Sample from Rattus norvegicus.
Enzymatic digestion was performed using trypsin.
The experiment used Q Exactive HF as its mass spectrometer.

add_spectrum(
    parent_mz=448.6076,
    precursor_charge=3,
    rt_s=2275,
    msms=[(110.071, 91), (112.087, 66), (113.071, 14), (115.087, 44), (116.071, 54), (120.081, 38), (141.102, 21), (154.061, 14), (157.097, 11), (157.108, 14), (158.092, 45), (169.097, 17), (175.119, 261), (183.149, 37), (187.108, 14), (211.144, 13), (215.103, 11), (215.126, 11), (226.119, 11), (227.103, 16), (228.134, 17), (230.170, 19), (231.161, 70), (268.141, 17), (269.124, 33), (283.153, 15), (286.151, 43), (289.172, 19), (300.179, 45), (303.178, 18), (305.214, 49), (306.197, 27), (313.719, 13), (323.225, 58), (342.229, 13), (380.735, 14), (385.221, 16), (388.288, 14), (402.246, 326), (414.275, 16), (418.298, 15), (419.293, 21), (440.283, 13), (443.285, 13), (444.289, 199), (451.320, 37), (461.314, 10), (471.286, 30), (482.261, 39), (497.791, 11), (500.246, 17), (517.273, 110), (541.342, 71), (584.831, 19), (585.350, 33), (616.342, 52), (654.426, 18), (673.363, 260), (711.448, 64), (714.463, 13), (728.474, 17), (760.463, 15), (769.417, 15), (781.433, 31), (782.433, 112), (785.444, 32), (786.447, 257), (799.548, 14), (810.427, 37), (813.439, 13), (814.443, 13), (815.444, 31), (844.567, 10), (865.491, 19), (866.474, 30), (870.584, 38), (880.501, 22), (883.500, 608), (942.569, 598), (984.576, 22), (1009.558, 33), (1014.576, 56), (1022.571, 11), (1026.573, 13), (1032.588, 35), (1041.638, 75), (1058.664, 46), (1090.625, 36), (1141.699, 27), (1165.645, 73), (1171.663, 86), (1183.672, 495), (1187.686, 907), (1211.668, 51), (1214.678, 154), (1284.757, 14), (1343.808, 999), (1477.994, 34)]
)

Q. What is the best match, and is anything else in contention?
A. [TMTpro]-RPLGVDVQR [confident]

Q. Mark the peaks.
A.
  175.119 y1
  303.178 y2
  402.246 y3
  517.273 y4
  616.342 y5
  673.363 y6
  786.447 y7
  883.500 y8
  461.314 b1
  231.161 b1 2+
  728.474 b4
  414.275 b5 2+
  942.569 b6
  1041.638 b7
  585.350 b8 2+
  157.108 y1-H2O
  158.092 y1-NH3
  286.151 y2-NH3
  385.221 y3-NH3
  500.246 y4-NH3
  769.417 y7-NH3
  865.491 y8-H2O
  866.474 y8-NH3
  541.342 b2-NH3
  654.426 b3-NH3
  711.448 b4-NH3
  1343.808 precursor
  482.261 PLGVD internal
  112.087 imm R-NH3
  305.214 cleaved tag

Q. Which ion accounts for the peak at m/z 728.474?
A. The peak at m/z 728.474 comes from b4, that is, the first 4 residues (RPLG), charge 1+.